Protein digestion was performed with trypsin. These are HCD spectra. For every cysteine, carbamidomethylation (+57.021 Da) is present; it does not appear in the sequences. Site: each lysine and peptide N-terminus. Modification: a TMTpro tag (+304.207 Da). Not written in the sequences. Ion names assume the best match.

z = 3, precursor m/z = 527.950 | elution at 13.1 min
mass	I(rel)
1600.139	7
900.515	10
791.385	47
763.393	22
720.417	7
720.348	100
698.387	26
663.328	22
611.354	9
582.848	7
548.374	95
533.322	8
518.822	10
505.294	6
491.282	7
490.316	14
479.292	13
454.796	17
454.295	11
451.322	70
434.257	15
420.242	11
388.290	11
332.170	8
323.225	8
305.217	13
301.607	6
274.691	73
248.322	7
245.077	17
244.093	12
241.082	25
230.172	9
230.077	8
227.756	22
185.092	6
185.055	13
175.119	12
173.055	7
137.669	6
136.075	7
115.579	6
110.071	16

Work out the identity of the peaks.
- 451.322: y1 +K
- 548.374: y2 +P
- 274.691: y2^2
- 720.417: y4 +GD
- 434.257: b1 +E
- 491.282: b2 +G
- 663.328: b4 +GD
- 720.348: b5 +G
- 791.385: b6 +A
- 763.393: a6
- 173.055: internal-GD
- 230.077: internal-GGD
- 244.093: internal-DGA
- 305.217: intact tag

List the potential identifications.
EGGDGAAGDPK
Certainty: 99%

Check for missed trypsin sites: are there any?
Zero.

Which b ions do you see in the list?
b1, b2, b4, b5 and b6.

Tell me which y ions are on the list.
y1, y2 and y4.